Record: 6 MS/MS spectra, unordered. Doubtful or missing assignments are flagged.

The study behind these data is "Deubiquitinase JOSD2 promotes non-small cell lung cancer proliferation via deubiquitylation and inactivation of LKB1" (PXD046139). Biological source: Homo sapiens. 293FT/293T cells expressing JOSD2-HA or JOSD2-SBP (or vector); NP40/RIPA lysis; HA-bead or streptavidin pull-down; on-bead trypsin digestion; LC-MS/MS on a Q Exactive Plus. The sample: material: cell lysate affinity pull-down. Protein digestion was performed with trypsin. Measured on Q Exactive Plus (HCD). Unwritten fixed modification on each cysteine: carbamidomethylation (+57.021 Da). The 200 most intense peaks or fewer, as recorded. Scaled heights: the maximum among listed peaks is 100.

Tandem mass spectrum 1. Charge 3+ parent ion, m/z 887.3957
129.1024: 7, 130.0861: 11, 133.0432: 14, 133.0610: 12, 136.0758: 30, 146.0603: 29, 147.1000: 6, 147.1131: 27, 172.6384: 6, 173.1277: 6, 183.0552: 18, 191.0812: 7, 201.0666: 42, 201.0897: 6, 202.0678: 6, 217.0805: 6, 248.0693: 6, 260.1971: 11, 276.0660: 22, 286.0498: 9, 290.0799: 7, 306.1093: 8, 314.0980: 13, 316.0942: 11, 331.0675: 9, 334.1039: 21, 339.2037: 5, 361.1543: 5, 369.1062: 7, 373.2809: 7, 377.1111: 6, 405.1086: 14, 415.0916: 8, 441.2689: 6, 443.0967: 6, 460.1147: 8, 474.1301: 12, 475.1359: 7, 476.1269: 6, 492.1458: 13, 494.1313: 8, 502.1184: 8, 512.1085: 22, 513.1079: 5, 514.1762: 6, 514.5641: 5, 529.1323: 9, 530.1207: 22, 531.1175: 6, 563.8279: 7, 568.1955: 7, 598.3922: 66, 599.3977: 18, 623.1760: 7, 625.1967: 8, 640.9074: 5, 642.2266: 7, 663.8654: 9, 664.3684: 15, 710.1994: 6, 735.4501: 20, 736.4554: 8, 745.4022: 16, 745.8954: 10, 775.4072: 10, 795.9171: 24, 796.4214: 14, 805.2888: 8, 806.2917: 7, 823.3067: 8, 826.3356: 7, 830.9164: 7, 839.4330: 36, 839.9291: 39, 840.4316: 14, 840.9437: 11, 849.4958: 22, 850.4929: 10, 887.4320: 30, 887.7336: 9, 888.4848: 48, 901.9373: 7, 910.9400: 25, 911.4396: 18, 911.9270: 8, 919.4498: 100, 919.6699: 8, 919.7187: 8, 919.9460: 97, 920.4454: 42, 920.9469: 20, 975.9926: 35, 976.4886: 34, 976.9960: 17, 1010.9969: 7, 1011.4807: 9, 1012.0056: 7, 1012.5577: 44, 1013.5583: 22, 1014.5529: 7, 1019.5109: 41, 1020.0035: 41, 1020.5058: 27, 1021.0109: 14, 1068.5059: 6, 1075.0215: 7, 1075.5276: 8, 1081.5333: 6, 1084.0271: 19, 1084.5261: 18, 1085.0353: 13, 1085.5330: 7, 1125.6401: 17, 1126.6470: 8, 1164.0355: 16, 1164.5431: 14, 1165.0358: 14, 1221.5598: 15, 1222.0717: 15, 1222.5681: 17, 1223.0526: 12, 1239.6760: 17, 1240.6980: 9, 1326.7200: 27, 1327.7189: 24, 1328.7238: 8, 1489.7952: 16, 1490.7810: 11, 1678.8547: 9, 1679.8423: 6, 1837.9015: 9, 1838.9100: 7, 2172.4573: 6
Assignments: 147.1131 is y1; 260.1971 is y2; 373.2809 is y3; 598.3922 is y5; 735.4501 is y6; 849.4958 is y7; 1012.5577 is y8; 1125.6401 is y9; 1239.6760 is y10; 1326.7200 is y11; 663.8654 is y11++; 1489.7952 is y12; 745.4022 is y12++; 795.9171 is y13++; 839.4330 is y14++; 1837.9015 is y15; 919.4498 is y15++; 975.9926 is y16++; 1019.5109 is y17++; 1084.0271 is y18++; 1164.0355 is y19++; 1221.5598 is y20++; 334.1039 is b2; 494.1313 is b3; 623.1760 is b4; 129.1024 is y1-H2O; 130.0861 is y1-NH3; 830.9164 is y14-NH3++; 910.9400 is y15-NH3++; 1010.9969 is y17-NH3++; 1075.0215 is y18-H2O++; 316.0942 is b2-H2O; 476.1269 is b3-H2O; 805.2888 is b6-H2O; 191.0812 is a1; 306.1093 is a2; 217.0805 is int ES; 248.0693 is int CS; 276.0660 is int DC; 290.0799 is int CE; 339.2037 is int PQL; 361.1543 is int SIC; 377.1111 is int CES; 405.1086 is int DCE; 133.0432 is immonium C(cam); 136.0758 is immonium Y; 599.3977 is y5 iso1; 736.4554 is y6 iso1; 796.4214 is y13++ iso1; 806.2917 is b6-H2O iso1; 839.9291 is y14++ iso1; 840.4316 is y14++ iso2; 850.4929 is y7 iso1; 911.4396 is y15-NH3++ iso1; 919.9460 is y15++ iso1; 920.4454 is y15++ iso2; 920.9469 is y15++ iso3; 976.4886 is y16++ iso1; 976.9960 is y16++ iso2; 1013.5583 is y8 iso1; 1014.5529 is y8 iso2; 1020.0035 is y17++ iso1; 1020.5058 is y17++ iso2; 1021.0109 is y17++ iso3; 1075.5276 is y18-H2O++ iso1; 1084.5261 is y18++ iso1; 1085.0353 is y18++ iso2; 1085.5330 is y18++ iso3; 1126.6470 is y9 iso1; 1164.5431 is y19++ iso1; 1165.0358 is y19++ iso2; 1222.0717 is y20++ iso1; 1222.5681 is y20++ iso2; 1327.7189 is y11 iso1; 1328.7238 is y11 iso2; 1838.9100 is y15 iso1
Sequence: W[+31.9898]DCESICSTYSNLYNHPQLIK (0.90)
Monoisotopic mass: 2659.1683 Da
Intensity explained: 70%
Observed mass: 2659.165 Da
Stretches of unproven order: P17-Q18

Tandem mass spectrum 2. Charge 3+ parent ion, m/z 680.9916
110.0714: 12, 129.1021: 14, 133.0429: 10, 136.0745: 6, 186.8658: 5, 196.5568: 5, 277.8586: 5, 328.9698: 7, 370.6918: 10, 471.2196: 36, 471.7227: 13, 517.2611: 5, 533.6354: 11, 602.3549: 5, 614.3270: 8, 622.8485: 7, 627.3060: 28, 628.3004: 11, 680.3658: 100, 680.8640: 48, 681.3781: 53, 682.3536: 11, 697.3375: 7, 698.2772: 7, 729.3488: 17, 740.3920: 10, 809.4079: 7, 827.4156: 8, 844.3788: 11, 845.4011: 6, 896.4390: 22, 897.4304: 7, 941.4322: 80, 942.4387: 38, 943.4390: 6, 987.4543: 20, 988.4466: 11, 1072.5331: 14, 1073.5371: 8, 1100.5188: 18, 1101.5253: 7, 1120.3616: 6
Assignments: 614.3270 is y5; 729.3488 is y6; 844.3788 is y7; 941.4322 is y8; 471.2196 is b4; 627.3060 is b6; 740.3920 is b7; 370.6918 is b7++; 827.4156 is b8; 987.4543 is b9; 1100.5188 is b10; 129.1021 is y1-H2O; 809.4079 is b8-H2O; 1072.5331 is a10; 698.2772 is int PDN[+0.9840]NQQ; 133.0429 is immonium C(cam); 942.4387 is y8 iso1; 943.4390 is y8 iso2; 1073.5371 is a10 iso1; 1101.5253 is b10 iso1
Sequence: RCPGGVLSCIPDN[+0.9840]NQQPK (0.90) or RCPGGVLSCIPDNN[+0.9840]QQPK (0.05)
Monoisotopic mass: 2039.9517 Da
Intensity explained: 50%
Observed mass: 2039.953 Da
Stretches of unproven order: R1-G4, G5-V6, N14-K18

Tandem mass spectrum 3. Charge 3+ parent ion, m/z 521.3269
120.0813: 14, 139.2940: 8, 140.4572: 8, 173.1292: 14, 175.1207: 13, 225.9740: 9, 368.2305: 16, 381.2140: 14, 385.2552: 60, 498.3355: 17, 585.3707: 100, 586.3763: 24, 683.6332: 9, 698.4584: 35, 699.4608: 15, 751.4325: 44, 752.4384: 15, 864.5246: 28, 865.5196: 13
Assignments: 175.1207 is y1; 385.2552 is y3; 498.3355 is y4; 585.3707 is y5; 698.4584 is y6; 751.4325 is b8; 864.5246 is b9; 368.2305 is y3-NH3; 381.2140 is int PSPV; 586.3763 is y5 iso1; 699.4608 is y6 iso1; 752.4384 is b8 iso1
Sequence: LPSPVSLGLLSLPLR (0.90)
Monoisotopic mass: 1560.9603 Da
Intensity explained: 84%
Observed mass: 1560.959 Da
Stretches of unproven order: L1-G8, P13-L14

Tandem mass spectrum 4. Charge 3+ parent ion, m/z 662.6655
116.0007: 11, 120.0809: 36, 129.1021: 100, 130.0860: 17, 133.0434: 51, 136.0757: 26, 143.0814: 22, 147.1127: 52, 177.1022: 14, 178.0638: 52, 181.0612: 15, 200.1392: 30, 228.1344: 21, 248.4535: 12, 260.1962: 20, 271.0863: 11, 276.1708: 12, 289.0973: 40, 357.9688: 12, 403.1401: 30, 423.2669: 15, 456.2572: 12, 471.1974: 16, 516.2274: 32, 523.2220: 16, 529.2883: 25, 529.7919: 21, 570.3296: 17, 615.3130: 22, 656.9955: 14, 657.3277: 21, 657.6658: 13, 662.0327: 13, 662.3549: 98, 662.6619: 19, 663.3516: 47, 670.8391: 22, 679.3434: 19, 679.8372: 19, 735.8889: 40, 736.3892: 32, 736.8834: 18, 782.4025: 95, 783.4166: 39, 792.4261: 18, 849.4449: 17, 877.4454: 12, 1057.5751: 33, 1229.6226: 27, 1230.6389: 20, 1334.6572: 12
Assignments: 147.1127 is y1; 260.1962 is y2; 423.2669 is y3; 570.3296 is y4; 782.4025 is y6; 1057.5751 is y8; 529.2883 is y8++; 1229.6226 is y10; 615.3130 is y10++; 679.3434 is y11++; 735.8889 is y12++; 792.4261 is y13++; 849.4449 is y14++; 289.0973 is b2; 403.1401 is b3; 516.2274 is b4; 129.1021 is y1-H2O; 130.0860 is y1-NH3; 670.8391 is y11-NH3++; 783.4166 is y13-H2O++; 271.0863 is b2-H2O; 133.0434 is a1; 656.9955 is p-NH3+++; 662.6619 is p+++; 200.1392 is int NI-CO; 228.1344 is int NI; 276.1708 is int FK; 523.2220 is int PDFY; 120.0809 is immonium F; 136.0757 is immonium Y; 529.7919 is y8++ iso1; 657.3277 is p-NH3+++ iso1; 657.6658 is p-NH3+++ iso2; 736.3892 is y12++ iso1
Sequence: CQNILQGN[+0.9840]FKPDFYLK (0.98)
Monoisotopic mass: 1984.9717 Da
Intensity explained: 71%
Observed mass: 1984.975 Da
Stretches of unproven order: C1-Q2, G7-N8, F9-K10, P11-D12

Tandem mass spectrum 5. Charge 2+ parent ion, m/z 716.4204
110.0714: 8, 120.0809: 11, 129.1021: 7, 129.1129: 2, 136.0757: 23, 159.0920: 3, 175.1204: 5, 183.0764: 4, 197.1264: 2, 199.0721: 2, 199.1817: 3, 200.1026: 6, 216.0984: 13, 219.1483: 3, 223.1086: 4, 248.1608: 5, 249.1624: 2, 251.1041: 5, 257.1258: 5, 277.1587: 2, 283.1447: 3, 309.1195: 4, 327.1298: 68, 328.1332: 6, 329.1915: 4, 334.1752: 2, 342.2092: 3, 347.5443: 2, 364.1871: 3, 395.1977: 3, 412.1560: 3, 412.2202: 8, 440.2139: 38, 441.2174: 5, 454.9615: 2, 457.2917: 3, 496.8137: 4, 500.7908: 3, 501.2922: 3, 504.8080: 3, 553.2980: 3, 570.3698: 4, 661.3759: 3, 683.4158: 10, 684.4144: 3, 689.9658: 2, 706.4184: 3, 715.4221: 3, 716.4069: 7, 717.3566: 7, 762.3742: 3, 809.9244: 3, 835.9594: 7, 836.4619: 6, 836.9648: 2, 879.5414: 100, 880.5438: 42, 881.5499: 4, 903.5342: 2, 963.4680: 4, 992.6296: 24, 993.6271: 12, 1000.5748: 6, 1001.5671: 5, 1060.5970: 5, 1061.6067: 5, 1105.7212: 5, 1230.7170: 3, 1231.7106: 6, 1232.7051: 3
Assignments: 175.1204 is y1; 683.4158 is y6; 342.2092 is y6++; 879.5414 is y8; 992.6296 is y9; 496.8137 is y9++; 1105.7212 is y10; 199.0721 is b2; 327.1298 is b3; 440.2139 is b4; 553.2980 is b5; 309.1195 is b3-H2O; 412.2202 is a4; 197.1264 is int PV; 129.1129 is immonium R; 328.1332 is b3 iso1; 441.2174 is b4 iso1; 684.4144 is y6 iso1; 880.5438 is y8 iso1; 881.5499 is y8 iso2; 993.6271 is y9 iso1
Sequence: [+26.0157]-DGQILPVPNVVVR (0.85)
Monoisotopic mass: 1430.8245 Da
Intensity explained: 61%
Observed mass: 1430.826 Da
Stretches of unproven order: D1-G2, P6-V7, P8-V12

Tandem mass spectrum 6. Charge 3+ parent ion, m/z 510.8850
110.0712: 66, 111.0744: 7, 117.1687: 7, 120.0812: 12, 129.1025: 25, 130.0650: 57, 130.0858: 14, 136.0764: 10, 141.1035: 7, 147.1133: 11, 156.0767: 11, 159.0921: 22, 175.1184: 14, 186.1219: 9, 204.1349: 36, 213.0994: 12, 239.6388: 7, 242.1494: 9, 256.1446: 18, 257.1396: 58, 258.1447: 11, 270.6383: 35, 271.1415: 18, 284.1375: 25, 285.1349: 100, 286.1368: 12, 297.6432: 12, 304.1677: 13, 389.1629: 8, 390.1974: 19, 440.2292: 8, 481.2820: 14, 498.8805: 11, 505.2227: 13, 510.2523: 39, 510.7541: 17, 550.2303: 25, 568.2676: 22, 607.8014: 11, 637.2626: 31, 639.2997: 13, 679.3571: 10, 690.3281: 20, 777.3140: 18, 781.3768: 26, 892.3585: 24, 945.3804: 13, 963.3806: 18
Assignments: 147.1133 is y1; 204.1349 is y2; 390.1974 is y4; 550.2303 is y5; 637.2626 is y6; 777.3140 is y8; 389.1629 is y8++; 892.3585 is y9; 963.3806 is y10; 285.1349 is b2; 568.2676 is b4; 639.2997 is b5; 129.1025 is y1-H2O; 130.0858 is y1-NH3; 186.1219 is y2-H2O; 945.3804 is y10-H2O; 257.1396 is a2; 256.1446 is int PW-CO; 284.1375 is int PW; 110.0712 is immonium H; 120.0812 is immonium F; 159.0921 is immonium W; 111.0744 is immonium H iso1; 258.1447 is a2 iso1; 286.1368 is b2 iso1
Sequence: HFPWADGT[-18.0106]SCGEGK (0.80) or HFPWAD[-18.0106]GTSCGEGK (0.10)
Observed mass: 1529.633 Da